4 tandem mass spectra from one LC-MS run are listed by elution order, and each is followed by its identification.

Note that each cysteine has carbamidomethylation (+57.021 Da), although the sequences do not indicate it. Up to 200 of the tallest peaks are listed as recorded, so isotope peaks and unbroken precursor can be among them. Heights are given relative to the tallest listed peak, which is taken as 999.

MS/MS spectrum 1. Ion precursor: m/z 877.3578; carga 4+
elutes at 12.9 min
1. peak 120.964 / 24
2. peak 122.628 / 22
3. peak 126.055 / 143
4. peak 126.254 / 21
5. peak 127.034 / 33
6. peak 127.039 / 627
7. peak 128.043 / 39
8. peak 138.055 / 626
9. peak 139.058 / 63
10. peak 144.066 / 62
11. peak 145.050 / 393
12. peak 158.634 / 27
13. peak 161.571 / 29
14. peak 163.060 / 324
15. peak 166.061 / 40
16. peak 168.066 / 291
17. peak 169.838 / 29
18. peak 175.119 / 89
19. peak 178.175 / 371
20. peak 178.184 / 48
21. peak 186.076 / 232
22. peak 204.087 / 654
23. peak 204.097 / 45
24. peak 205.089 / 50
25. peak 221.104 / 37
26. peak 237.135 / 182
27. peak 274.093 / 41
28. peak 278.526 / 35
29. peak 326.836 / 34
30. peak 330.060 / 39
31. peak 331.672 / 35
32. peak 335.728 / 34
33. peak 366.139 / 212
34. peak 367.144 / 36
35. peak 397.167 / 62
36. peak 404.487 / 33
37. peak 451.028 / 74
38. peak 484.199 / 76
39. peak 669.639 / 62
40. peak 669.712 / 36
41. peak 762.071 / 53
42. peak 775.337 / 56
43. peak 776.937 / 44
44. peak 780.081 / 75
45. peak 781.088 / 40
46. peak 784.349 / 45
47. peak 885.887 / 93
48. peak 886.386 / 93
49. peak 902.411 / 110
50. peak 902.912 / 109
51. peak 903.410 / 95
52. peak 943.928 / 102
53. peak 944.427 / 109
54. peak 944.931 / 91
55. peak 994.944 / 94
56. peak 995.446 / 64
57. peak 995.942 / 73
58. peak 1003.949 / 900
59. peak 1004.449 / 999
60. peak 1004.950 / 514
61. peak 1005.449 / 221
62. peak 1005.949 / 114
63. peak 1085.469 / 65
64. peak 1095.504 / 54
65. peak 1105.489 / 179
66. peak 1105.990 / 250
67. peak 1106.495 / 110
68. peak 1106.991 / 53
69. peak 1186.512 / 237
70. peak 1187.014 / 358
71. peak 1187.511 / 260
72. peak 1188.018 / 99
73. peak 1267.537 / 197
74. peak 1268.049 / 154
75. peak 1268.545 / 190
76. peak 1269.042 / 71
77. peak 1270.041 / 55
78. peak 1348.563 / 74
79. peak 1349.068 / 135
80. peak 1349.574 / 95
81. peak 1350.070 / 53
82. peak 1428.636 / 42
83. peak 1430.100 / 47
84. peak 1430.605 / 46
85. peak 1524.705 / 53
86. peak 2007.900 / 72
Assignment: VHCSPGHHYN[Glycan:HexNAc2Hex8]TTTHR
Certainty: 0.90
Calculated monoisotopic mass: 3505.3833 Da
Ions assigned:
138.055,ox HexNAc fragment
139.058,ox HexNAc fragment 13C
144.066,ox HexNAc fragment
168.066,ox HexNAc-2H2O
175.119,y1
186.076,ox HexNAc-H2O
204.087,ox HexNAc
205.089,ox HexNAc 13C
237.135,b2
366.139,ox HexHexNAc
367.144,ox HexHexNAc 13C
397.167,b3
484.199,b4
669.639,Y1^3
775.337,b7
784.349,y13^2
902.411,Y0^2
902.912,Y0^2 13C
903.410,Y0^2 13C2
1003.949,Y1^2
1004.449,Y1^2 13C
1004.950,Y1^2 13C2
1005.449,Y1^2 13C3
1105.489,Y2^2
1105.990,Y2^2 13C
1106.495,Y2^2 13C2
1106.991,Y2^2 13C3
1186.512,Y3^2
1187.014,Y3^2 13C
1187.511,Y3^2 13C2
1188.018,Y3^2 13C3
1267.537,Y4^2
1268.049,Y4^2 13C
1268.545,Y4^2 13C2
1269.042,Y4^2 13C3
1348.563,Y5^2
1349.068,Y5^2 13C
1349.574,Y5^2 13C2
1350.070,Y5^2 13C3

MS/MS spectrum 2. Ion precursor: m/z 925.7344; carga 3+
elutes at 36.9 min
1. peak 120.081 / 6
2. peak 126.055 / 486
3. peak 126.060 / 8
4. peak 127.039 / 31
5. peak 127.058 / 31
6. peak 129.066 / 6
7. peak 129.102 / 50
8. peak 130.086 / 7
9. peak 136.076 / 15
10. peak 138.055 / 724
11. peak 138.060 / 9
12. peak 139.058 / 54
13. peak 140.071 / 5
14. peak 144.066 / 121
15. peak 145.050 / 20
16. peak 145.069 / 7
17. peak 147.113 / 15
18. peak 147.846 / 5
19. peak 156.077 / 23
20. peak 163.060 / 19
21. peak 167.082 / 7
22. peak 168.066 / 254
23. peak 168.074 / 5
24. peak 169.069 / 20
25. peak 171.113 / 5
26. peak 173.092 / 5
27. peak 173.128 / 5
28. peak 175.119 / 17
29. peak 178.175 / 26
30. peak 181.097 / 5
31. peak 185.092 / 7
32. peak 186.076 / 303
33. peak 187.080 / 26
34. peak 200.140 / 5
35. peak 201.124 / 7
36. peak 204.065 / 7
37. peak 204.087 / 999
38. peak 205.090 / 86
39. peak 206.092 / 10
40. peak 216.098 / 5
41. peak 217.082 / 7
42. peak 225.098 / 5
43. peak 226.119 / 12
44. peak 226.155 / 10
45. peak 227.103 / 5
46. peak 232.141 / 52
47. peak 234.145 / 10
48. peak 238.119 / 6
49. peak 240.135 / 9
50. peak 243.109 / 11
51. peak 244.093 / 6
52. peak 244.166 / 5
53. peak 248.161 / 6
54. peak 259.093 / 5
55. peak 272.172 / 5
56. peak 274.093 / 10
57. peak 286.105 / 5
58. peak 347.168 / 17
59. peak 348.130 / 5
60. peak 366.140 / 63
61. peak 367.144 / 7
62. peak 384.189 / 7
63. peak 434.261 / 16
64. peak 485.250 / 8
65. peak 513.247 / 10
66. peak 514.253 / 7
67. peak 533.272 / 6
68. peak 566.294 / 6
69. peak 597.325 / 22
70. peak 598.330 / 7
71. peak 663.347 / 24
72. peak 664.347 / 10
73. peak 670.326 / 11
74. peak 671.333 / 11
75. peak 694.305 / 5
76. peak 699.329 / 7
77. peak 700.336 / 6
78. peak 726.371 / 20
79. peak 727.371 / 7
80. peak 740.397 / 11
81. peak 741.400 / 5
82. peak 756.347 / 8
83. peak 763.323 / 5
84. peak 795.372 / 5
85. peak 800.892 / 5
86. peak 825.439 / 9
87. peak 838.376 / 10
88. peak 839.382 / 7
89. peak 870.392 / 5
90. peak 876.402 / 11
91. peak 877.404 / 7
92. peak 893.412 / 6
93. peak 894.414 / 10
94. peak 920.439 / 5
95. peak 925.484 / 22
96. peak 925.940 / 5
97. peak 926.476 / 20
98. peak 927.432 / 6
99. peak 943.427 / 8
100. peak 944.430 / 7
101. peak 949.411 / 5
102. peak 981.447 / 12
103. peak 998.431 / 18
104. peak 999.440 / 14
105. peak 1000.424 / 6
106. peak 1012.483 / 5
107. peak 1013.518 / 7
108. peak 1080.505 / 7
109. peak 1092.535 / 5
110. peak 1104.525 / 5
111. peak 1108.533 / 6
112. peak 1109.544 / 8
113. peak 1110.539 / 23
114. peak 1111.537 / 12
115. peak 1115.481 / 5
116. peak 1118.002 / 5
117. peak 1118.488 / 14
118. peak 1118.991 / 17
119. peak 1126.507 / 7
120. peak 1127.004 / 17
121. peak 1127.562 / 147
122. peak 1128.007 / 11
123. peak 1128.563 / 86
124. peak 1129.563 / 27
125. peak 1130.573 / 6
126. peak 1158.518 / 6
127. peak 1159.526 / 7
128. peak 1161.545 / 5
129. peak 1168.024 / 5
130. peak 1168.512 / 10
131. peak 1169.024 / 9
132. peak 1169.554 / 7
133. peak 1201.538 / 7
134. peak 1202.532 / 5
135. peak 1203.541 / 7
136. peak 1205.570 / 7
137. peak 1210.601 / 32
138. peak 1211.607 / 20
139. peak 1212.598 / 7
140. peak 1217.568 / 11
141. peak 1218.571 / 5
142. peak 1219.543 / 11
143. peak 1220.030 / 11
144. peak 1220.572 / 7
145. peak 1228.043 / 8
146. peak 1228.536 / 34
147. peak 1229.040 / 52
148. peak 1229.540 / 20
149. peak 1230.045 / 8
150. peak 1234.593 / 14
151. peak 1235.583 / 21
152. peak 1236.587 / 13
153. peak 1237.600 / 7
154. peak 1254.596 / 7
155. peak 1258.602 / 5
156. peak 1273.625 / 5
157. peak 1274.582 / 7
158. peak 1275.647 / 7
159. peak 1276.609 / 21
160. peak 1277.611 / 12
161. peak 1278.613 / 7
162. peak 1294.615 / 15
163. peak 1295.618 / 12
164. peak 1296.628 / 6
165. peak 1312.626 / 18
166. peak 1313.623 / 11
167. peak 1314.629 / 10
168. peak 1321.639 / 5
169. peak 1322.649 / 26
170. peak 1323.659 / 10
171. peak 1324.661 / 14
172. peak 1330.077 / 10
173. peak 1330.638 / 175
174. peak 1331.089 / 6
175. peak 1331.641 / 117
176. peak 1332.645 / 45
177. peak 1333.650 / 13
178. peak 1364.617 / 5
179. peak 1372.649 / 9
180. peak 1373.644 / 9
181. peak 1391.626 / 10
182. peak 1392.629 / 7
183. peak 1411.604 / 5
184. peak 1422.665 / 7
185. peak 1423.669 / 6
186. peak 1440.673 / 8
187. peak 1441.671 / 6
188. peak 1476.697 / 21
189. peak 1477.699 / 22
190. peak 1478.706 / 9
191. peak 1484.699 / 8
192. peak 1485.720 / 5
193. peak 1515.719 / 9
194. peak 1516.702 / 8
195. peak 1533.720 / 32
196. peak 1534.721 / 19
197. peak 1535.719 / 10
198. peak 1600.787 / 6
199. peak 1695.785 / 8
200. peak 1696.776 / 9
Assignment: N[Glycan:HexNAc5Hex3Fuc1]STVEYSLSK
Certainty: 0.90
Calculated monoisotopic mass: 2774.1639 Da | Protein: Sortilin-related receptor (Sorl1, O88307) | Taxon: Mus musculus
Ions assigned:
129.102,y1-H2O
136.076,Imm-Y
138.055,ox HexNAc fragment
139.058,ox HexNAc fragment 13C
144.066,ox HexNAc fragment
145.069,ox HexNAc fragment 13C
147.113,y1
168.066,ox HexNAc-2H2O
169.069,ox HexNAc-2H2O 13C
173.128,TV-CO internal
186.076,ox HexNAc-H2O
187.080,ox HexNAc-H2O 13C
201.124,TV internal
204.087,ox HexNAc
205.090,ox HexNAc 13C
206.092,ox HexNAc 13C2
234.145,y2
366.140,ox HexHexNAc
367.144,ox HexHexNAc 13C
434.261,y4
597.325,y5
598.330,y5 13C
726.371,y6
727.371,y6 13C
894.414,b8
981.447,b9
1127.562,Y0
1128.563,Y0 13C
1129.563,Y0 13C2
1130.573,Y0 13C3
1330.638,Y1
1331.641,Y1 13C
1332.645,Y1 13C2
1333.650,Y1 13C3
1476.697,Y1+Fuc
1477.699,Y1+Fuc 13C
1478.706,Y1+Fuc 13C2
1533.720,Y2
1534.721,Y2 13C
1535.719,Y2 13C2

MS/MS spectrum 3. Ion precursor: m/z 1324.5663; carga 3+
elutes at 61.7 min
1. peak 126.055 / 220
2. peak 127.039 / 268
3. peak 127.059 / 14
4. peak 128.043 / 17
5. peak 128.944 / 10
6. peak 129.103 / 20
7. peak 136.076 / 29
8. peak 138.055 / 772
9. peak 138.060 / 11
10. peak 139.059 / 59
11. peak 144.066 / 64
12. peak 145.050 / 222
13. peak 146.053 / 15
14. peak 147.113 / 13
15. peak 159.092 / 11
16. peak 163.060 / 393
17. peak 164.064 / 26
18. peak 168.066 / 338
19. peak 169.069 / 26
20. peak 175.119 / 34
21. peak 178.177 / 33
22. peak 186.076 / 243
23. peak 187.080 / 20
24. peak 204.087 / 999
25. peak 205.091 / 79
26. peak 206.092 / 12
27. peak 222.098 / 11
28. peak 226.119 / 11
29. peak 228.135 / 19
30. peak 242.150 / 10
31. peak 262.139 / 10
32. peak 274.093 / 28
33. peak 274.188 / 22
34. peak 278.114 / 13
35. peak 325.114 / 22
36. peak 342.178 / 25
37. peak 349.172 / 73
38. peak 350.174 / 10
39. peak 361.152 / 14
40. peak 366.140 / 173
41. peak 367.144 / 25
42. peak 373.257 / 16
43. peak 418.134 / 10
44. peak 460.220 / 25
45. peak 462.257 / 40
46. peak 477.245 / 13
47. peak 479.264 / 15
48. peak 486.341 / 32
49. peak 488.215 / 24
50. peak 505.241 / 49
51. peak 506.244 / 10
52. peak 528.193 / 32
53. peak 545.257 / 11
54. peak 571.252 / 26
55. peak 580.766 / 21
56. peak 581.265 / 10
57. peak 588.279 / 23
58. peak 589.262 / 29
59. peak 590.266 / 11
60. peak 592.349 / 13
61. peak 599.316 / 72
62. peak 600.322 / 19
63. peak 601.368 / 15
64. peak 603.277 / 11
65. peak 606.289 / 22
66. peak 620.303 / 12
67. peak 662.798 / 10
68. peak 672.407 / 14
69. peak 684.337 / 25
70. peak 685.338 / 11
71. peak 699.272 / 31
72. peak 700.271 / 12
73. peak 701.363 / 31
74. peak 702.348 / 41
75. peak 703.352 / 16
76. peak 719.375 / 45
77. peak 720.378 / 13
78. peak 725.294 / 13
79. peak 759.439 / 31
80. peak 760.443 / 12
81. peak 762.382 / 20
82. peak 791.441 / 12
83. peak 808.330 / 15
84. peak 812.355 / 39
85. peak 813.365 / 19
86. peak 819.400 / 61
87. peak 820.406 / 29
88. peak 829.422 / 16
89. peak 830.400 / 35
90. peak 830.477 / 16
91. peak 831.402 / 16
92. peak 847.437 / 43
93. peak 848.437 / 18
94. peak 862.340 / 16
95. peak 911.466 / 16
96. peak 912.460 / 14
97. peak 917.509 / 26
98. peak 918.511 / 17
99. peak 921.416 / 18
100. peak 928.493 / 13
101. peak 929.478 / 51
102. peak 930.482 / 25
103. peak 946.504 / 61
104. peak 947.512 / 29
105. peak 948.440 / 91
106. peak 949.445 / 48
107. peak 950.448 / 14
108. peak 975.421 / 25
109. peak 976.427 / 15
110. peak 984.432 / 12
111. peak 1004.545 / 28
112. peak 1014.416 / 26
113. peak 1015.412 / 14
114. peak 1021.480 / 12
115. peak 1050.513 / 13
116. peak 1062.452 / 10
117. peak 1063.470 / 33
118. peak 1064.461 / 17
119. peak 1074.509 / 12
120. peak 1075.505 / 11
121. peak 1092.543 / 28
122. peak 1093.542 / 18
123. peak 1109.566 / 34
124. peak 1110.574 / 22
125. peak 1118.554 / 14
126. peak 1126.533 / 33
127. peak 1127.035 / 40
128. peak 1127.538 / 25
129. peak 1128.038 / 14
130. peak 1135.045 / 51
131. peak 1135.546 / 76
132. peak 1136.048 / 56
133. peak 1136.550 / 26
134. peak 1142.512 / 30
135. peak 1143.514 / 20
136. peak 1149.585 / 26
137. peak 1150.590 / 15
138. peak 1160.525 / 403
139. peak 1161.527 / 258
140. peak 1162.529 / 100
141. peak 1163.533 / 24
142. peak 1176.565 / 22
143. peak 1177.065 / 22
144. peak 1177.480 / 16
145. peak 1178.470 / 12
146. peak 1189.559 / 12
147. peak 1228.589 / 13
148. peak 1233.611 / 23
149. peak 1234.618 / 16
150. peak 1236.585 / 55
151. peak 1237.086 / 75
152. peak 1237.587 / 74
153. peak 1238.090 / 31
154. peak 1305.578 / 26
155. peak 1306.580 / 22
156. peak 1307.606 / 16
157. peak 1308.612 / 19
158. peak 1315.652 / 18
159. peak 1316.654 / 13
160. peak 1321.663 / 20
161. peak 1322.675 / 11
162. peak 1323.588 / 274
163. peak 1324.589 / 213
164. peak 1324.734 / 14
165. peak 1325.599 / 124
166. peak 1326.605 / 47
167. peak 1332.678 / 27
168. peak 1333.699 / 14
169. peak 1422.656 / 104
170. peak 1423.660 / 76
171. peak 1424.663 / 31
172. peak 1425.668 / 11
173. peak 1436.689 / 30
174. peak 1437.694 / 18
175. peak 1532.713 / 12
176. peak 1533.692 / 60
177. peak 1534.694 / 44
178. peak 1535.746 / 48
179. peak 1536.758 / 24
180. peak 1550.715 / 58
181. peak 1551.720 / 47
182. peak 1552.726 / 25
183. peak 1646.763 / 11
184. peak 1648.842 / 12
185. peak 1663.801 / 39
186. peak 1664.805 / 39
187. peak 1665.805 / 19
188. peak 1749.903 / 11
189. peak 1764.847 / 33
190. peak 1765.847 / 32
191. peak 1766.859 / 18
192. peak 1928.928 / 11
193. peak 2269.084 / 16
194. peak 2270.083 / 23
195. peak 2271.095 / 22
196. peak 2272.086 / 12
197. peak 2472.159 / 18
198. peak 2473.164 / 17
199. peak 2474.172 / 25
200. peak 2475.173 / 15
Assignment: AGVN[Glycan:HexNAc2Hex8]YTLQVYPDEGYHISDK
Certainty: 0.90
Calculated monoisotopic mass: 3970.6512 Da | Protein: Inactive dipeptidyl peptidase 10 (Dpp10, Q6NXK7) | Taxon: Mus musculus
Ions assigned:
129.103,y1-H2O
136.076,Imm-Y
138.055,ox HexNAc fragment
139.059,ox HexNAc fragment 13C
144.066,ox HexNAc fragment
147.113,y1
168.066,ox HexNAc-2H2O
169.069,ox HexNAc-2H2O 13C
186.076,ox HexNAc-H2O
187.080,ox HexNAc-H2O 13C
204.087,ox HexNAc
205.091,ox HexNAc 13C
206.092,ox HexNAc 13C2
228.135,b3
242.150,LQ internal
278.114,NY internal
342.178,b4
349.172,y3
350.174,y3 13C
366.140,ox HexHexNAc
367.144,ox HexHexNAc 13C
462.257,y4
477.245,a5
488.215,b5-NH3
505.241,b5
506.244,b5 13C
528.193,ox Hex2HexNAc
580.766,y10^2
581.265,y10^2 13C
588.279,b6-H2O
589.262,b6-NH3
590.266,b6-NH3 13C
599.316,y5
600.322,y5 13C
606.289,b6
699.272,PDEGYH internal
700.271,PDEGYH internal 13C
701.363,b7-H2O
702.348,b7-NH3
703.352,b7-NH3 13C
719.375,b7
720.378,b7 13C
762.382,y6
819.400,y7
820.406,y7 13C
829.422,b8-H2O
830.400,b8-NH3
831.402,b8-NH3 13C
847.437,b8
848.437,b8 13C
918.511,a9
928.493,b9-H2O
929.478,b9-NH3
930.482,b9-NH3 13C
946.504,b9
947.512,b9 13C
948.440,y8
949.445,y8 13C
950.448,y8 13C2
1063.470,y9
1092.543,b10-NH3
1093.542,b10-NH3 13C
1109.566,b10
1110.574,b10 13C
1135.045,Y0^2
1135.546,Y0^2 13C
1136.048,Y0^2 13C2
1136.550,Y0^2 13C3
1142.512,y10-H2O
1143.514,y10-H2O 13C
1160.525,y10
1161.527,y10 13C
1162.529,y10 13C2
1163.533,y10 13C3
1236.585,Y1^2
1237.086,Y1^2 13C
1237.587,Y1^2 13C2
1238.090,Y1^2 13C3
1305.578,y11-H2O
1306.580,y11-H2O 13C
1422.656,y12
1423.660,y12 13C
1424.663,y12 13C2
1425.668,y12 13C3
1532.713,y13-H2O
1533.692,y13-NH3
1534.694,y13-NH3 13C
1550.715,y13
1551.720,y13 13C
1552.726,y13 13C2
1663.801,y14
1664.805,y14 13C
1665.805,y14 13C2
1764.847,y15
1765.847,y15 13C
1766.859,y15 13C2
2269.084,Y0
2270.083,Y0 13C
2271.095,Y0 13C2
2272.086,Y0 13C3
2472.159,Y1
2473.164,Y1 13C
2474.172,Y1 13C2
2475.173,Y1 13C3

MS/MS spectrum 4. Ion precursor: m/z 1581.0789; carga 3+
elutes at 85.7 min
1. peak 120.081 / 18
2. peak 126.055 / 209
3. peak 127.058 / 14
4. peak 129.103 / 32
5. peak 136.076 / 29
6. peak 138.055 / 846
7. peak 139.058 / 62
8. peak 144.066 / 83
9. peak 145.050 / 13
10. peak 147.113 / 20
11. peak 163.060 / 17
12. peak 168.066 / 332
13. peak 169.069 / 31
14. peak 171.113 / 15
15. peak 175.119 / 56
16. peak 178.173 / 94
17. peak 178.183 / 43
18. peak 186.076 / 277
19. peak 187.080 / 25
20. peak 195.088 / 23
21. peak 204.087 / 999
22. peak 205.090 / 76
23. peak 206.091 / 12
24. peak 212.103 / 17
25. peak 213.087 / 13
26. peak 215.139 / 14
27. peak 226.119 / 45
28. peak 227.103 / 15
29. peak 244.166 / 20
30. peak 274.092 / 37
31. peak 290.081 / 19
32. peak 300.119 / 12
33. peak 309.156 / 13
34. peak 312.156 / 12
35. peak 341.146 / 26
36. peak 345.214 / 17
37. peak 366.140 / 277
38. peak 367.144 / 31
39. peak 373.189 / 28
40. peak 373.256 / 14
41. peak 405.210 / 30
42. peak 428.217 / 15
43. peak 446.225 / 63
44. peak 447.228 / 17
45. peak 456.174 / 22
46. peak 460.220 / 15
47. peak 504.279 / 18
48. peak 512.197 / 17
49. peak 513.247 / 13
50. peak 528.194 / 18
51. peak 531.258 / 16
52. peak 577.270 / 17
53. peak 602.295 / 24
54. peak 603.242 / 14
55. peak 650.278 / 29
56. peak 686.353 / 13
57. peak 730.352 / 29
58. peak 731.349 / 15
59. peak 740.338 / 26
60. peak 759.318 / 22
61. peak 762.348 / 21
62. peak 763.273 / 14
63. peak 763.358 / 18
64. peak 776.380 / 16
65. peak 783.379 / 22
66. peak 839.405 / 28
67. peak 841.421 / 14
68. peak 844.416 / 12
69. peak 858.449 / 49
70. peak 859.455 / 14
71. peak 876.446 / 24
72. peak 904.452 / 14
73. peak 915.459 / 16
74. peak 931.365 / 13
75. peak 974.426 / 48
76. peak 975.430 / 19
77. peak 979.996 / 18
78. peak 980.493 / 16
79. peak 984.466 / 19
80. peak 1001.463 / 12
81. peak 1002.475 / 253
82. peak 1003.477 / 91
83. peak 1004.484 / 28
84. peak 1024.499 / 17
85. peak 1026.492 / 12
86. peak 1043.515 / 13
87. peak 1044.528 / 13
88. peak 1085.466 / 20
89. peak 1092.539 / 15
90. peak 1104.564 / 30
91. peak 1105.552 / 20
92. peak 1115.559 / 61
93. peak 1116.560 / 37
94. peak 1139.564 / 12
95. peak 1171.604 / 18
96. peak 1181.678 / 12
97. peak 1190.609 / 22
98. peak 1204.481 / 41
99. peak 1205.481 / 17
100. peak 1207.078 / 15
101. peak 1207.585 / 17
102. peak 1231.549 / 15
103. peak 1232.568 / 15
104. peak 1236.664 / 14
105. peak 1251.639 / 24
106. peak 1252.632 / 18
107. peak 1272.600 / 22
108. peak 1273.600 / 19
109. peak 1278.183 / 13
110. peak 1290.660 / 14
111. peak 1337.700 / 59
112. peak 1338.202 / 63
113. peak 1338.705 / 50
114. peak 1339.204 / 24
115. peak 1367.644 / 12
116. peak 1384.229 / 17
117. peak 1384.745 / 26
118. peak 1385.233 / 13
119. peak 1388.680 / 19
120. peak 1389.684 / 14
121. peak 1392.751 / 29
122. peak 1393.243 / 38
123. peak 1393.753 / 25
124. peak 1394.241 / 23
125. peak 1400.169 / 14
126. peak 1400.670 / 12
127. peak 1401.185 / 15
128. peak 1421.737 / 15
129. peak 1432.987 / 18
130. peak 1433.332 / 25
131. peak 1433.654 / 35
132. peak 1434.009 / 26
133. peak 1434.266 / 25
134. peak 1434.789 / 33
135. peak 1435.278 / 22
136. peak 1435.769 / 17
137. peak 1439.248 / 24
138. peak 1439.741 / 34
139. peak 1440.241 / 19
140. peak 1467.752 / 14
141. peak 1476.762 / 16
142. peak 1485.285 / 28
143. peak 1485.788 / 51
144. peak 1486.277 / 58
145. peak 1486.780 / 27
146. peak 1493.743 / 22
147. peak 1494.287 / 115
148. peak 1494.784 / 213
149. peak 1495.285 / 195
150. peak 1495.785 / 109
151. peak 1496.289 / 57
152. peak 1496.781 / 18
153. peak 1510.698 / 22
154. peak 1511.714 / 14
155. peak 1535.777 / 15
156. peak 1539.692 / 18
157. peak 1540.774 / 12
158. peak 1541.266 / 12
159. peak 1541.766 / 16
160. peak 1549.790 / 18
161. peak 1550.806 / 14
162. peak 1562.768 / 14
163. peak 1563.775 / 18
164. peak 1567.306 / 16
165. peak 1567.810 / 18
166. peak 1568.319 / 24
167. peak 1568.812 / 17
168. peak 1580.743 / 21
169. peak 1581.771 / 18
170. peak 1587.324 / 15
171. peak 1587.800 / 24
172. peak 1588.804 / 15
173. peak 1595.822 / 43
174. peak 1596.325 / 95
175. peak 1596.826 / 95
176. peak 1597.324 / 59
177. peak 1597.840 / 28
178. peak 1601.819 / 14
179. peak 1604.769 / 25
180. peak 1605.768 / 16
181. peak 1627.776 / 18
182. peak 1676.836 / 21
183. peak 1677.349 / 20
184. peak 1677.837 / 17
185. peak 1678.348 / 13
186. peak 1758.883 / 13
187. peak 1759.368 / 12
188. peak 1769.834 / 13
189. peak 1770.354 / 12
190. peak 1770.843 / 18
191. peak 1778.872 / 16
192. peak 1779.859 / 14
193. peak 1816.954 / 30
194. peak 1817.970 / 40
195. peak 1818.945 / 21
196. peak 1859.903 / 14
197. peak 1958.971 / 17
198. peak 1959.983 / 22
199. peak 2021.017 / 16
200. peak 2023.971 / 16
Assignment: EAIPQFSAAQKPLLSLEETLNVTER, glycosylated (about 1956 Da of glycan, composition uncertain), taking the precursor as the M+1 isotope peak
Certainty: 0.90
Ions assigned:
120.081,Imm-F
138.055,ox HexNAc fragment
139.058,ox HexNAc fragment 13C
144.066,ox HexNAc fragment
168.066,ox HexNAc-2H2O
169.069,ox HexNAc-2H2O 13C
175.119,y1
186.076,ox HexNAc-H2O
187.080,ox HexNAc-H2O 13C
204.087,ox HexNAc
205.090,ox HexNAc 13C
206.091,ox HexNAc 13C2
215.139,TL internal
226.119,PQ internal
366.140,ox HexHexNAc
367.144,ox HexHexNAc 13C
373.189,PQF internal
405.210,y3
460.220,PQFS internal
504.279,y4
512.197,ox HexHexNAcFuc
528.194,ox Hex2HexNAc
531.258,PQFSA internal
602.295,PQFSAA internal
915.459,b9
1171.604,b11
1251.639,b12-NH3
1252.632,b12-NH3 13C
1392.751,Y0^2
1393.243,Y0^2 13C
1393.753,Y0^2 13C2
1494.287,Y1^2
1494.784,Y1^2 13C
1495.285,Y1^2 13C2
1495.785,Y1^2 13C3
1567.306,Y1+Fuc^2
1567.810,Y1+Fuc^2 13C
1568.319,Y1+Fuc^2 13C2
1568.812,Y1+Fuc^2 13C3
1580.743,precursor^3
1595.822,Y2^2
1596.325,Y2^2 13C
1596.826,Y2^2 13C2
1597.324,Y2^2 13C3

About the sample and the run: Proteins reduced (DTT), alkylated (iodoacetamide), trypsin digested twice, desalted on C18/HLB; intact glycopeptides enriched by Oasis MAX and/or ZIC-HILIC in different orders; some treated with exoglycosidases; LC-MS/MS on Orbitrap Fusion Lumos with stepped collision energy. The sample: organism: Mus musculus; material: brain; treatment: untreated; extract: MAX glycopeptide enrichment. Digestion: trypsin. These are HCD spectra acquired on Orbitrap Fusion Lumos.